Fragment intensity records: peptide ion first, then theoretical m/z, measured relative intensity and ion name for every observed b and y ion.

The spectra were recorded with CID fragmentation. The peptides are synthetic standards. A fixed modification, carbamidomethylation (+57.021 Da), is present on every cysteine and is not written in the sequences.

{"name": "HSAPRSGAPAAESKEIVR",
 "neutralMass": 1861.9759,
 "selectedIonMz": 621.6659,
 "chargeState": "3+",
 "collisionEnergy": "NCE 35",
 "peaks": {"175.1190": [1, "y1"], "197.0977": [1, "b4 2+"], "225.0982": [6, "b2"], "258.6606": [1, "y4 2+"], "274.1874": [2, "y2"], "275.1483": [1, "b5 2+"], "296.1353": [1, "b3"], "322.7081": [1, "y5 2+"], "347.1750": [1, "b7 2+"], "366.2242": [10, "y6 2+"], "382.6935": [3, "b8 2+"], "387.2714": [8, "y3"], "393.1881": [1, "b4"], "430.7455": [1, "y7 2+"], "431.2199": [3, "b9 2+"], "466.2640": [12, "y8 2+"], "466.7385": [12, "b10 2+"], "502.2570": [7, "b11 2+"], "516.3140": [19, "y4"], "549.2892": [1, "b5"], "550.3090": [19, "y10 2+"], "566.7783": [11, "b12 2+"], "610.2944": [24, "b13 2+"], "636.3212": [1, "b6"], "644.4090": [8, "y5"], "674.3419": [6, "b14 2+"], "693.3427": [1, "b7"], "731.4410": [23, "y6"], "738.8631": [5, "b15 2+"], "764.3798": [10, "b8"], "784.4312": [26, "y15 2+"], "795.4052": [4, "b16 2+"], "819.9497": [56, "y16 2+"], "844.9394": [12, "b17 2+"], "860.4836": [14, "y7"], "861.4326": [6, "b9"], "863.4658": [100, "y17 2+"], "931.5208": [7, "y8"], "932.4697": [7, "b10"], "1002.5579": [3, "y9"], "1003.5068": [5, "b11"], "1099.6106": [3, "y10"], "1132.5494": [5, "b12"], "1170.6477": [1, "y11"], "1219.5814": [1, "b13"], "1227.6692": [1, "y12"], "1314.7012": [1, "y13"]}}

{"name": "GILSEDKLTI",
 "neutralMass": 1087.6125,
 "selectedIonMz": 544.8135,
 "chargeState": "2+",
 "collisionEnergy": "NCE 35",
 "peaks": {"171.1128": [6, "b2"], "233.1496": [35, "y2"], "284.1969": [18, "b3"], "295.1814": [1, "y5 2+"], "346.2336": [2, "y3"], "359.7027": [1, "y6 2+"], "371.2289": [10, "b4"], "372.2003": [2, "b7 2+"], "403.2187": [1, "y7 2+"], "428.7424": [2, "b8 2+"], "459.7608": [73, "y8 2+"], "474.3286": [4, "y4"], "479.2662": [97, "b9 2+"], "500.2715": [10, "b5"], "516.3028": [1, "y9 2+"], "589.3555": [20, "y5"], "615.2985": [4, "b6"], "718.3981": [21, "y6"], "743.3934": [9, "b7"], "805.4302": [56, "y7"], "856.4775": [74, "b8"], "918.5142": [26, "y8"], "957.5251": [100, "b9"]}}

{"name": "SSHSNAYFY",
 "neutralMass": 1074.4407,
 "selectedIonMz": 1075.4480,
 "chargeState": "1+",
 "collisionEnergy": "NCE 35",
 "peaks": {"312.1302": [1, "b3"], "329.1496": [1, "y2"], "399.1623": [3, "b4"], "492.2129": [1, "y3"], "513.2052": [5, "b5"], "563.2500": [1, "y4"], "584.2423": [30, "b6"], "677.2930": [1, "y5"], "747.3057": [68, "b7"], "764.3250": [2, "y6"], "894.3741": [100, "b8"], "901.3839": [29, "y7"], "988.4159": [1, "y8"]}}

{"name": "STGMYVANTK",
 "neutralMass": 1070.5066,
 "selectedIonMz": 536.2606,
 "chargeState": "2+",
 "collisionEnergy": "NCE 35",
 "peaks": {"189.0870": [18, "b2"], "246.1084": [13, "b3"], "248.1605": [9, "y2"], "348.1898": [3, "y6 2+"], "362.2034": [29, "y3"], "377.1489": [23, "b4"], "413.7100": [3, "y7 2+"], "433.2405": [52, "y4"], "442.2207": [11, "y8 2+"], "532.3090": [6, "y5"], "540.2123": [1, "b5"], "639.2807": [17, "b6"], "695.3723": [100, "y6"], "710.3178": [9, "b7"], "824.3607": [4, "b8"], "826.4128": [11, "y7"], "883.4342": [90, "y8"], "925.4084": [9, "b9"], "984.4819": [1, "y9"]}}

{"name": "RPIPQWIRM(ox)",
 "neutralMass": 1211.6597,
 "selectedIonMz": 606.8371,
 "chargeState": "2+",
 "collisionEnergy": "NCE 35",
 "peaks": {"254.1611": [5, "b2"], "311.1625": [2, "y4 2+"], "322.1544": [2, "y2"], "367.2452": [14, "b3"], "375.1918": [2, "y5 2+"], "389.7216": [2, "b6 2+"], "423.7182": [4, "y6 2+"], "435.2384": [2, "y3"], "446.2636": [7, "b7 2+"], "464.2980": [1, "b4"], "480.2602": [2, "y7 2+"], "524.3141": [100, "b8 2+"], "528.7866": [4, "y8 2+"], "592.3566": [7, "b5"], "621.3177": [1, "y4"], "749.3763": [1, "y5"], "778.4359": [9, "b6"], "846.4291": [8, "y6"], "891.5200": [15, "b7"], "959.5131": [2, "y7"], "1047.6211": [6, "b8"], "1056.5659": [18, "y8"]}}